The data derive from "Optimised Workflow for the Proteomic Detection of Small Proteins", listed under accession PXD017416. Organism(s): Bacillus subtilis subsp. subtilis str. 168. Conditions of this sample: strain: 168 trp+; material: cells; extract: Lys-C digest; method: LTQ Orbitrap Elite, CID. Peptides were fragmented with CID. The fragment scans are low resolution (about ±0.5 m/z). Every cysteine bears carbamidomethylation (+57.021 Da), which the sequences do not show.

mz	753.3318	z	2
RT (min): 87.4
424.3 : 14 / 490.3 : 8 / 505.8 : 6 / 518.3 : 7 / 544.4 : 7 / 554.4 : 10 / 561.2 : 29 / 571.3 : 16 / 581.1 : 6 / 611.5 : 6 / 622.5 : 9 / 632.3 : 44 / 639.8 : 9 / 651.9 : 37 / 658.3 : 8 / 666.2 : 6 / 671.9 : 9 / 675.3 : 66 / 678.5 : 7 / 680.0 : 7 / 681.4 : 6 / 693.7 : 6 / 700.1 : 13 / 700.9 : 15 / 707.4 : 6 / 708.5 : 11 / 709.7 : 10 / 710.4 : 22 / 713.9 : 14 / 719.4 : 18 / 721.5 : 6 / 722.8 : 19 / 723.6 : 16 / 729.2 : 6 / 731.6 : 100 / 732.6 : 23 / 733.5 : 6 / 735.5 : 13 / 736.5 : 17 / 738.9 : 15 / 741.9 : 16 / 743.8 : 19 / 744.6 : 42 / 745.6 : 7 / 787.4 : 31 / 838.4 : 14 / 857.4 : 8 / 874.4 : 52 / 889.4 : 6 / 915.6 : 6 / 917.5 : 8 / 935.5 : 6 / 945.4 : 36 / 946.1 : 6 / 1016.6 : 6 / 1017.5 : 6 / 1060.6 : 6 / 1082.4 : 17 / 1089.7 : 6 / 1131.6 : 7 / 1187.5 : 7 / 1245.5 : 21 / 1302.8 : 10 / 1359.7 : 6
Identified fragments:
424.3: y3 +YNK
571.3: y4 +F
787.4: y6 +SE
874.4: y7 +S
945.4: y8 +A
1016.6: y9 +A
1131.6: y10 +D
639.8: y11^2+ +M[Oxidation]
675.3: y12^2+ +A
490.3: b4
561.2: b5 +A
632.3: b6 +A
719.4: b7 +S
935.5: b9 +SE
1082.4: b10 +F
1245.5: b11 +Y
1359.7: b12 +N
554.4: y4-NH3
857.4: y7-NH3
917.5: b9-H2O
744.6: precursor-H2O^2+
Putative IDs:
1. [Carbamyl]-LAM[Oxidation]DAASSEFYNK 90%
Molecular formula: C64H96N16O24S
Monoisotopic mass: 1504.6504 Da
Precursor mass error: -0.9 ppm
Backbone bonds with an ion: 11 of 12
Source protein: Enolase (eno, P37869)
Protein positions: 239-251
Protein's organism: Bacillus subtilis
Observed mass: 1504.649 Da